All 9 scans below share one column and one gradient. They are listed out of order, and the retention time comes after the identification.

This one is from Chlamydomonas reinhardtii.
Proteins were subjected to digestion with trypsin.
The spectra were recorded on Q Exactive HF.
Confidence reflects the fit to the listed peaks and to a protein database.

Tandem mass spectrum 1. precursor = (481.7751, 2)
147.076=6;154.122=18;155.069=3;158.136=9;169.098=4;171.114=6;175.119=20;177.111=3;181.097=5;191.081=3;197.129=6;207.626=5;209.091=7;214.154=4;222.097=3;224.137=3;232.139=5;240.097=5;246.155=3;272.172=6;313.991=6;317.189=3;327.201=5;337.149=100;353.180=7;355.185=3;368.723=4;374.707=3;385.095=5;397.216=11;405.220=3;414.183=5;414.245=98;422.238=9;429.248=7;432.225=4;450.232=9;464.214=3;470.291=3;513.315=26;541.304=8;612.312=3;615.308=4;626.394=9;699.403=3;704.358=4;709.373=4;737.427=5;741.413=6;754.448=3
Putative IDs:
1. (-17.03)-QPQLVPAAR [99%]
Peak assignments: 169.098 -> int(PA), 175.119 -> y1, 181.097 -> a2, 191.081 -> b2-H2O, 197.129 -> int(VP), 207.626 -> y4²⁺, 209.091 -> b2, 246.155 -> y2, 317.189 -> y3, 337.149 -> b3, 397.216 -> y4-NH3, 414.245 -> y4, 422.238 -> a4, 432.225 -> b4-H2O, 450.232 -> b4, 513.315 -> y5, 626.394 -> y6, 737.427 -> y7-NH3, 754.448 -> y7
tR = 89.8 min

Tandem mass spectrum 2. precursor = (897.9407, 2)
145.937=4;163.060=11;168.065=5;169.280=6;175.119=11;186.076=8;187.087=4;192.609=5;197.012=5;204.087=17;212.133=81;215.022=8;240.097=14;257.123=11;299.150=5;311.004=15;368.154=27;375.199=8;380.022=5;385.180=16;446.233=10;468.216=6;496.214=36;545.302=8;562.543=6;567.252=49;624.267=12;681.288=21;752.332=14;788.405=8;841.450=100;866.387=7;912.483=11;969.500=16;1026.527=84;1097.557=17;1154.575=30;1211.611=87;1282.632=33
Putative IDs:
1. QQQQAGGAGGAPAGAVAAER [99%]
Peak assignments: 175.119 -> y1, 240.097 -> b2-NH3, 257.123 -> b2, 368.154 -> b3-NH3, 375.199 -> y3, 385.180 -> b3, 446.233 -> y4, 496.214 -> b4-NH3, 545.302 -> y5, 567.252 -> b5-NH3, 624.267 -> b6-NH3, 681.288 -> b7-NH3, 752.332 -> b8-NH3, 841.450 -> y9, 866.387 -> b10-NH3, 912.483 -> y10, 969.500 -> y11, 1026.527 -> y12, 1097.557 -> y13, 1154.575 -> y14, 1211.611 -> y15, 1282.632 -> y16
tR = 58.0 min

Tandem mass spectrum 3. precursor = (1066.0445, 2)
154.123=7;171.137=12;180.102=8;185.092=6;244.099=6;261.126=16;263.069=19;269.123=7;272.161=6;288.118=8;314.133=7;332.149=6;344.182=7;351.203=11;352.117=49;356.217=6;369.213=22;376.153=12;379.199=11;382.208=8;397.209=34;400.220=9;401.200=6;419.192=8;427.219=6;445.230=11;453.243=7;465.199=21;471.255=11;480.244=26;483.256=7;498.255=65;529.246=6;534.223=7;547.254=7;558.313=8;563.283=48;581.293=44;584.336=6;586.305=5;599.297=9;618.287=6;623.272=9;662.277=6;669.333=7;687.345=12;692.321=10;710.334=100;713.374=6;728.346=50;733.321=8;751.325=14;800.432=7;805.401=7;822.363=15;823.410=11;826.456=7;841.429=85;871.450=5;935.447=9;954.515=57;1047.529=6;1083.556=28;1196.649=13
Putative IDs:
1. (-17.03)-QATITTELIEIIAGASALM(+15.99)DA [99%]
Peak assignments: 261.126 -> int(LM(+15.99)), 263.069 -> int(M(+15.99)D), 272.161 -> int(SAL), 288.118 -> y3-CH4SO, 344.182 -> int(TEL), 352.117 -> y3, 356.217 -> int(ELI), 369.213 -> a4, 376.153 -> int(LM(+15.99)D), 379.199 -> b4-H2O, 397.209 -> b4, 401.200 -> y4-CH4SO, 419.192 -> int(SALM(+15.99)), 445.230 -> int(ITTE), 465.199 -> y4, 480.244 -> b5-H2O, 498.255 -> b5, 581.293 -> b6-H2O, 599.297 -> b6, 623.272 -> y6, 710.334 -> b7-H2O, 728.346 -> b7, 733.321 -> y8-H2O, 751.325 -> y8, 822.363 -> y9, 823.410 -> b8-H2O, 841.429 -> b8, 871.450 -> y10-CH4SO, 935.447 -> y10, 954.515 -> b9, 1083.556 -> b10, 1196.649 -> b11
tR = 215.4 min

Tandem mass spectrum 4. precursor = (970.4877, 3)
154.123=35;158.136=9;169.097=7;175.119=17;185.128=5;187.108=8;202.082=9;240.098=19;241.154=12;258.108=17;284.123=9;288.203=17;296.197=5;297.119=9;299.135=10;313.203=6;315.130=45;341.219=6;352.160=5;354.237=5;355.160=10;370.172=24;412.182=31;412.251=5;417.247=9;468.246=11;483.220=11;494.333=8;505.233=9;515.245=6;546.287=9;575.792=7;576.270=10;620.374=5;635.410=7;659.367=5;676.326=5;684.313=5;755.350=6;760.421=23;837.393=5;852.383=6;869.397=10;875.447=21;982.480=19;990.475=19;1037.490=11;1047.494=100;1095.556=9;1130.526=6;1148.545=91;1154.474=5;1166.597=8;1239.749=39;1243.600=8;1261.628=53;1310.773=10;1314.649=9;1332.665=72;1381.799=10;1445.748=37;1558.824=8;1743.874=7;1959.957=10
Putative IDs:
1. (+42.01)-ASGGPAPADALSEANLLALTGDDTLEEIR [99%]
Peak assignments: 169.097 -> int(PA), 175.119 -> y1, 185.128 -> int(AL), 202.082 -> int(SGG), 240.098 -> b3-H2O, 258.108 -> b3, 284.123 -> int(PAD), 288.203 -> y2, 297.119 -> b4-H2O, 299.135 -> int(SGGP), 315.130 -> b4, 341.219 -> int(NLL), 355.160 -> int(APAD), 412.182 -> b5, 417.247 -> y3, 468.246 -> int(PADAL), 483.220 -> b6, 515.245 -> y9-H2O²⁺, 546.287 -> y4, 659.367 -> y5, 760.421 -> y6, 875.447 -> y7, 990.475 -> y8, 1037.490 -> b12, 1047.494 -> y9, 1130.526 -> y10-H2O, 1148.545 -> y10, 1261.628 -> y11, 1314.649 -> y12-H2O, 1332.665 -> y12, 1445.748 -> y13, 1558.824 -> y14
tR = 186.5 min

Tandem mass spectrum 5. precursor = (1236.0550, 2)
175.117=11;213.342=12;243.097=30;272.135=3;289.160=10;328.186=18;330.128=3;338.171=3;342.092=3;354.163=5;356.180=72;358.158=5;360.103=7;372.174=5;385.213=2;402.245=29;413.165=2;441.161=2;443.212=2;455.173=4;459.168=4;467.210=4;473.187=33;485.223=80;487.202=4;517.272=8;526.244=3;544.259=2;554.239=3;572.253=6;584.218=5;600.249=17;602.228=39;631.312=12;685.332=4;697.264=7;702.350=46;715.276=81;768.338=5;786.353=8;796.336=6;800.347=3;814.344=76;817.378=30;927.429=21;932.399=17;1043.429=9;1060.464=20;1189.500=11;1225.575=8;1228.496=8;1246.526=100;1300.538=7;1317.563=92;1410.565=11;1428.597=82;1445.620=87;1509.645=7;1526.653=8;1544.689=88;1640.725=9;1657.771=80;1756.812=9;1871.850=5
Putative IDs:
1. (+42.01)-AELEDDVLVQAGEQDDANDLNR [99%]
Peak assignments: 175.117 -> y1, 243.097 -> b2, 272.135 -> y2-NH3, 289.160 -> y2, 328.186 -> a3, 330.128 -> int(DDV), 338.171 -> b3-H2O, 342.092 -> int(EDD-H2O), 354.163 -> int(ELE-H2O), 356.180 -> b3, 358.158 -> int(LED), 360.103 -> int(EDD), 372.174 -> int(ELE), 402.245 -> y3, 443.212 -> int(DDVL), 459.168 -> int(EDDV), 467.210 -> b4-H2O, 473.187 -> int(LEDD), 485.223 -> b4, 487.202 -> int(ELED), 517.272 -> y4, 572.253 -> a5, 600.249 -> b5, 631.312 -> y5, 697.264 -> b6-H2O, 702.350 -> y6, 715.276 -> b6, 786.353 -> a7, 796.336 -> b7-H2O, 800.347 -> y7-NH3, 814.344 -> b7, 817.378 -> y7, 927.429 -> b8, 932.399 -> y8, 1043.429 -> y9-NH3, 1060.464 -> y9, 1189.500 -> y10, 1246.526 -> y11, 1300.538 -> y12-NH3, 1317.563 -> y12, 1428.597 -> y13-NH3, 1445.620 -> y13, 1544.689 -> y14, 1657.771 -> y15, 1871.850 -> y17
tR = 146.1 min

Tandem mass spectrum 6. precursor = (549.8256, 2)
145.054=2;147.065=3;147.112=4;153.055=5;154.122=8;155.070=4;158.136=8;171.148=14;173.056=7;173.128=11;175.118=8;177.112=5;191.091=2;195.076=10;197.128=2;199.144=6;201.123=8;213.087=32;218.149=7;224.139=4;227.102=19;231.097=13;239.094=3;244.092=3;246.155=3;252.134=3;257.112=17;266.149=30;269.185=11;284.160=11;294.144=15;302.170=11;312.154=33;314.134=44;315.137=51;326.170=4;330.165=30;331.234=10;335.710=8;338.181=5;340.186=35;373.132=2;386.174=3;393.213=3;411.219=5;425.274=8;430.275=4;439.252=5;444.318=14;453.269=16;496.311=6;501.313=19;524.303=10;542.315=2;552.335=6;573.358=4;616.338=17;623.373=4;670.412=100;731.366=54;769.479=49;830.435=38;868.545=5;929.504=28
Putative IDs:
1. (+42.01)-STVVPELLAK [99%]
Peak assignments: 147.112 -> y1, 201.123 -> y2-NH3, 213.087 -> b2-H2O, 218.149 -> y2, 231.097 -> b2, 302.170 -> a3, 312.154 -> b3-H2O, 326.170 -> int(VPE), 330.165 -> b3, 331.234 -> y3, 335.710 -> y6²⁺, 340.186 -> int(PEL), 411.219 -> b4-H2O, 439.252 -> int(VPEL), 444.318 -> y4, 453.269 -> int(PELL), 524.303 -> int(PELLA), 573.358 -> y5, 670.412 -> y6, 769.479 -> y7, 868.545 -> y8
tR = 145.8 min

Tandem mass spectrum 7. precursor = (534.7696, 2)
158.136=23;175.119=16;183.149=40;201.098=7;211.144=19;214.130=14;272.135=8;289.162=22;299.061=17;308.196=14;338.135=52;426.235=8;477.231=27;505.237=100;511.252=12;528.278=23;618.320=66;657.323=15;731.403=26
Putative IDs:
1. (-17.03)-QEPLISENR [99%]
Peak assignments: 175.119 -> y1, 183.149 -> int(PL-CO), 211.144 -> int(PL), 272.135 -> y2-NH3, 289.162 -> y2, 338.135 -> b3, 505.237 -> y4, 618.320 -> y5, 731.403 -> y6
tR = 80.0 min

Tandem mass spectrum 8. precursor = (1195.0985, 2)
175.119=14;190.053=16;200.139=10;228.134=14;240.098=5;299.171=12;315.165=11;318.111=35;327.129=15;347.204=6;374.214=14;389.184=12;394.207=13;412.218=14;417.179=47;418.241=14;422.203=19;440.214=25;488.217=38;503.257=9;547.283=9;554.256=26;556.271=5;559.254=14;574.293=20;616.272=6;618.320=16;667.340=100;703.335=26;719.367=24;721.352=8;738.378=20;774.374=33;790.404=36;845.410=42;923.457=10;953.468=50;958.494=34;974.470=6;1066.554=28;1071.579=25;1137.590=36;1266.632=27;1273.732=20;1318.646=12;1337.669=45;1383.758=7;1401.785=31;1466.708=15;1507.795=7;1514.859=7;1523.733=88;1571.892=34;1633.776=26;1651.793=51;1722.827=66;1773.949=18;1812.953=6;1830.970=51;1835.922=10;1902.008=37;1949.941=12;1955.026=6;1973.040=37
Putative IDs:
1. (-17.03)-QQSINLAQGEAEALYATAEATAR [90%]
Peak assignments: 175.119 -> y1, 200.139 -> int(IN-CO), 228.134 -> int(IN), 240.098 -> b2, 299.171 -> int(NLA), 315.165 -> int(SIN), 327.129 -> b3, 347.204 -> y3, 412.218 -> a4, 418.241 -> y4, 422.203 -> b4-H2O, 440.214 -> b4, 547.283 -> y5, 554.256 -> b5, 618.320 -> y6, 667.340 -> b6, 719.367 -> y7, 721.352 -> b7-NH3, 738.378 -> b7, 790.404 -> y8, 923.457 -> b9, 953.468 -> y9, 1066.554 -> y10, 1137.590 -> y11, 1266.632 -> y12, 1337.669 -> y13, 1466.708 -> y14, 1523.733 -> y15, 1633.776 -> y16-H2O, 1651.793 -> y16, 1722.827 -> y17, 1835.922 -> y18, 1949.941 -> y19
tR = 172.9 min

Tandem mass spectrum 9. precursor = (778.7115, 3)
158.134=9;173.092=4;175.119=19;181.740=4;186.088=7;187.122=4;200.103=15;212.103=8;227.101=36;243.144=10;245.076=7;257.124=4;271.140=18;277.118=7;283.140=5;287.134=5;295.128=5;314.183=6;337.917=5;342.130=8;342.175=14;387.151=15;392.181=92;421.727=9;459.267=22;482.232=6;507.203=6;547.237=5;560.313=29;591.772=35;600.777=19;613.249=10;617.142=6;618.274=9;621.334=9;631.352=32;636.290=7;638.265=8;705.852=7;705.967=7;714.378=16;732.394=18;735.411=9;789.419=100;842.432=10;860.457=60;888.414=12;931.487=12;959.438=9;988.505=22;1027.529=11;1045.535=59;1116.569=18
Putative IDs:
1. AAGAAGTTSEAAGTTAGGAAGTATGGAVR [99%]
Peak assignments: 173.092 -> int(TA), 175.119 -> y1, 186.088 -> int(AGG), 200.103 -> b3, 243.144 -> a4, 257.124 -> int(GAAG), 271.140 -> b4, 287.134 -> int(TAGG), 314.183 -> a5, 342.175 -> b5, 421.727 -> y10-H2O²⁺, 459.267 -> y5, 482.232 -> b7-H2O, 560.313 -> y6, 631.352 -> y7, 714.378 -> y8-H2O, 732.394 -> y8, 789.419 -> y9, 860.457 -> y10, 888.414 -> b11, 931.487 -> y11, 959.438 -> b12, 988.505 -> y12, 1027.529 -> y13-H2O, 1045.535 -> y13, 1116.569 -> y14
tR = 62.5 min